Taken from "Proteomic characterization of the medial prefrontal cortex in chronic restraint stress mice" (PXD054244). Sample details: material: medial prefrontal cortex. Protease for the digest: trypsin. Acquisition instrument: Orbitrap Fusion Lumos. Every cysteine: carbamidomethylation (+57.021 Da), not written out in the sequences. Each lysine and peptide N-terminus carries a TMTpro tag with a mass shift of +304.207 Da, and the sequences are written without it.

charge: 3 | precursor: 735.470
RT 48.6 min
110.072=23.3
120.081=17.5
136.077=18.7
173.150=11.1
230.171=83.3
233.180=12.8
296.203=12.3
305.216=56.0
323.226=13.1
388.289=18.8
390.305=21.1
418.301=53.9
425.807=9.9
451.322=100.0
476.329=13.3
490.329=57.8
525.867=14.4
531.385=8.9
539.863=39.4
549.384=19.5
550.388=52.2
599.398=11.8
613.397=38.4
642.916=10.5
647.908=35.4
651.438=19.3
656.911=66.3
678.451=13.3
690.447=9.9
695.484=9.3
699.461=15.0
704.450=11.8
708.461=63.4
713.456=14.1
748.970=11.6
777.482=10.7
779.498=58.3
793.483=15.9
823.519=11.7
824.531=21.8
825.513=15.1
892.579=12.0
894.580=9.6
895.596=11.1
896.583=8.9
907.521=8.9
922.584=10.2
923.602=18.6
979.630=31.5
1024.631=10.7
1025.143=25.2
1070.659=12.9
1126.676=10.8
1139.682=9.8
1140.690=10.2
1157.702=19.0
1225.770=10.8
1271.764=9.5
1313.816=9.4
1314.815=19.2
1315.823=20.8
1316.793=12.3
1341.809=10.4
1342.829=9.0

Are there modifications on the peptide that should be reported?
Nope.

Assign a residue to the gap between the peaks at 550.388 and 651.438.
Spacing 101.050 -> threonine (T), residue mass 101.048.

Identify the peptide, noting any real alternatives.
LKEVFSIAGTVK (prob. 0.99)

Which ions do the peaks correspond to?
451.322,y1 +K
550.388,y2 +V
651.438,y3 +T
708.461,y4 +G
779.498,y5 +A
892.579,y6 +I
1126.676,y8 +FS
418.301,b1 +L
425.807,b2++ +K
979.630,b3 +E
490.329,b3++
539.863,b4++ +V
1225.770,b5 +F
613.397,b5++
656.911,b6++ +S
713.456,b7++ +I
748.970,b8++ +A
777.482,b9++ +G
690.447,y4-H2O
647.908,b6-H2O++
704.450,b7-H2O++
390.305,a1
120.081,imm F
305.216,intact tag

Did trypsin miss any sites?
Cleavage did not occur after K2; the total is 1.

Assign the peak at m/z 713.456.
m/z 713.456 is identified as b7++, representing the first 7 residues (LKEVFSI), charge 2+.

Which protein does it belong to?
Myelin expression factor 2 (Myef2, Q8C854), residues 240 to 251.